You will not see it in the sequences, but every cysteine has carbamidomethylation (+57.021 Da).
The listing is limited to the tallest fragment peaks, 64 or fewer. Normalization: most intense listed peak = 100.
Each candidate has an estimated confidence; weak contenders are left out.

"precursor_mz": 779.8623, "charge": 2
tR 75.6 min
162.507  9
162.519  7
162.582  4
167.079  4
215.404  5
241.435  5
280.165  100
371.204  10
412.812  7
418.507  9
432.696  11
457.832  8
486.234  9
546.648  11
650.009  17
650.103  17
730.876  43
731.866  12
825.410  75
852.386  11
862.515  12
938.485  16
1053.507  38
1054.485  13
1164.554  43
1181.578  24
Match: S[+79.9663]PLQDLPEIDHSK - 0.80 / S[+79.9663]PLQDLPELDHSK - 0.20
The I/L forms fit the peaks equally well.
Fragment matches (first sequence):
  371.20 y3
  486.23 y4
  825.41 y7
  938.49 y8
  1053.51 y9
  1181.58 y10
  1164.55 y10-NH3
  167.08 b2-H3PO4
  280.17 b3-H3PO4
  730.88 parent-H3PO4^2

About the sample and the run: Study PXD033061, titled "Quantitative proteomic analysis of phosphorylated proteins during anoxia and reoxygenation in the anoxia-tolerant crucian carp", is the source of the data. Source organism: Carassius carassius. Conditions of this sample: material: brain; extract: phosphopeptides (TiO2 enrichment). Digest: trypsin. Measured on Q Exactive.